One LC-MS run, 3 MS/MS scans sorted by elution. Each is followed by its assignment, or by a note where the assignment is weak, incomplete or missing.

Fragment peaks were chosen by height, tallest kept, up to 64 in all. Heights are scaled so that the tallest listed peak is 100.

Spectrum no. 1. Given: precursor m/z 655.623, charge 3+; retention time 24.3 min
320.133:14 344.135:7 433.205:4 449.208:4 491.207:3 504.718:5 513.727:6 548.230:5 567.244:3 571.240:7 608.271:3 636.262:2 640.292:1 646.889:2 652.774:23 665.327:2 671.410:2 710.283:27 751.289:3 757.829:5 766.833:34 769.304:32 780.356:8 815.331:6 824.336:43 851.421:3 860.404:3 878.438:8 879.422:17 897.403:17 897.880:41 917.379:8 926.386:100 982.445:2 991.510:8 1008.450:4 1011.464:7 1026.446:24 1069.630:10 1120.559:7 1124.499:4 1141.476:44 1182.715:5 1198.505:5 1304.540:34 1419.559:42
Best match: IGFDLDYDEKDSS(fo)YNR
ID confidence: 0.75
Lower-ranked matches: IGFDLDYDEKDS(fo)SYNR - 0.10
These differ only in where the modification sits.
Explained peaks, assuming the first: b4+ 433.21, y7++ 449.21, y8-H2O++ 504.72, y8++ 513.73, y4+ 567.24, y9++ 571.24, y5-H2O+ 636.26, y10++ 652.77, y11++ 710.28, y6-H2O+ 751.29, y12-H2O++ 757.83, y12++ 766.83, y6+ 769.30, y13-H2O++ 815.33, y13++ 824.34, y7+ 897.40, y14++ 897.88, y15-H2O++ 917.38, y15++ 926.39, y8-H2O+ 1008.45, y8+ 1026.45, y9+ 1141.48, y10+ 1304.54, y11+ 1419.56

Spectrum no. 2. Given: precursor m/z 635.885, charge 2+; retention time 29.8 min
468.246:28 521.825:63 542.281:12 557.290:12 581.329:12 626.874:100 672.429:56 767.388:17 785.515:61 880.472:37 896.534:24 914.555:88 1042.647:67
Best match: EVKEIADILLK
ID confidence: 0.90
Mods: none
Intensity explained: 96%
Cleavage: one end was not made by the enzyme
Explained peaks: b4-H2O+ 468.25, y9++ 521.83, b5-H2O+ 581.33, p-H2O++ 626.87, y6+ 672.43, b7-H2O+ 767.39, y7+ 785.52, b8-H2O+ 880.47, y8-H2O+ 896.53, y8+ 914.56, y9+ 1042.65

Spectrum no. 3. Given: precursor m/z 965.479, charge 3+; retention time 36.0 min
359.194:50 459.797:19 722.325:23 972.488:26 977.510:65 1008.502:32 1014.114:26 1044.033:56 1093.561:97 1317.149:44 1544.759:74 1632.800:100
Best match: YTDESLVAAAQLSYQ(deam)YISDRFLPDK
ID confidence: 0.80
Explained peaks: y3+ 359.19, y8+ 977.51, y17++ 1008.50, y18++ 1044.03, y19++ 1093.56, b23++ 1317.15, y13+ 1632.80

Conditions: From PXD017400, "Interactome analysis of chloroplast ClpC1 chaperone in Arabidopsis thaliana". Sample: Arabidopsis thaliana. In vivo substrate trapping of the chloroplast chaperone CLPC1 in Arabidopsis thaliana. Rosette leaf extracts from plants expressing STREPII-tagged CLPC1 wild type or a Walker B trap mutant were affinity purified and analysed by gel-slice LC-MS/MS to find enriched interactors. The protein sample was treated with trypsin for digestion. What were the spectra measured on? Q Exactive.